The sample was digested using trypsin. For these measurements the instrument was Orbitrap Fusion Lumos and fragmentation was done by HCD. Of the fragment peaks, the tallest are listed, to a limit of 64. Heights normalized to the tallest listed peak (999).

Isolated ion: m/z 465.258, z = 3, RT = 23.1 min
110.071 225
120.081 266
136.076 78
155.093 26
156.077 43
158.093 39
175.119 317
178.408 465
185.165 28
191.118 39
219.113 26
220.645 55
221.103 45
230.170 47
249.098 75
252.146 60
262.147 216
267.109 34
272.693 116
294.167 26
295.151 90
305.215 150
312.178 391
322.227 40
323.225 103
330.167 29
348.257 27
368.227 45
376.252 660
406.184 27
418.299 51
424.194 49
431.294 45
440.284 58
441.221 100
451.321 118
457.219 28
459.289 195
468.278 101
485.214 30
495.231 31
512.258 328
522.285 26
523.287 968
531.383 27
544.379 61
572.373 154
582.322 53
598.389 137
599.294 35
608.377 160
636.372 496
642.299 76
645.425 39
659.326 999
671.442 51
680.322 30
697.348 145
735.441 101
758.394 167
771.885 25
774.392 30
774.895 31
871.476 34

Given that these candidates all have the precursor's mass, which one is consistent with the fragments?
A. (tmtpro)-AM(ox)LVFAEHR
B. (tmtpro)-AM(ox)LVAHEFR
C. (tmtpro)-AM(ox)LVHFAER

A; (tmtpro)-AM(ox)LVFAEHR. Matching b and y ions: 12 for A, 9 for B and 9 for C.

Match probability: 0.99
Peak assignments: 175.119 y1; 312.178 y2; 441.221 y3; 512.258 y4; 659.326 y5; 330.167 y5²⁺; 758.394 y6; 871.476 y7; 376.252 b1; 523.287 b2; 636.372 b3; 735.441 b4; 158.093 y1-NH3; 294.167 y2-H2O; 295.151 y2-NH3; 424.194 y3-NH3; 495.231 y4-NH3; 642.299 y5-NH3; 459.289 b2-CH4SO; 572.373 b3-CH4SO; 671.442 b4-CH4SO; 348.257 a1; 608.377 a3; 191.118 int FA-CO; 219.113 int FA; 249.098 int EH-H2O; 267.109 int EH; 485.214 int FAEH; 110.071 imm. H; 120.081 imm. F; 305.215 tag ion